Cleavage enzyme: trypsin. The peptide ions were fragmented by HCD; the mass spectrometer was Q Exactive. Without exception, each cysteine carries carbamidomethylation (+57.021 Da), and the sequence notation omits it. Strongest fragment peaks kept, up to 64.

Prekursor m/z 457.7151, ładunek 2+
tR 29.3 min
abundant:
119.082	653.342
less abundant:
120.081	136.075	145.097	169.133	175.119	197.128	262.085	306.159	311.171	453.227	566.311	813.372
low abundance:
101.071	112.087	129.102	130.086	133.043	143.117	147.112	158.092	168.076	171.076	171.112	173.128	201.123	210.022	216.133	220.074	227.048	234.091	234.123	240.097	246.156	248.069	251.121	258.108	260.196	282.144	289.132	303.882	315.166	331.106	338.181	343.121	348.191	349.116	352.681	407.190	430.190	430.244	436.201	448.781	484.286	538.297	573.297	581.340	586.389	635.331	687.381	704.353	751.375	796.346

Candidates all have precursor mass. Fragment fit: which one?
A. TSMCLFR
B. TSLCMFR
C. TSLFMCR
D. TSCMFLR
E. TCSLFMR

Answer: E

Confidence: high, 99%
Peak labels: 175.119: y1+; 306.159: y2+; 453.227: y3+; 566.311: y4+; 653.342: y5+; 813.372: y6+; 407.190: y6++; 262.085: b2+; 349.116: b3+; 158.092: y1-NH3+; 289.132: y2-NH3+; 436.201: y3-NH3+; 635.331: y5-H2O+; 796.346: y6-NH3+; 331.106: b3-H2O+; 234.091: a2+; 173.128: SL-CO internal; 201.123: SL internal; 220.074: CS-CO internal; 248.069: CS internal; 348.191: SLF internal; 112.087: immonium R-NH3; 120.081: immonium F; 133.043: immonium C(cam)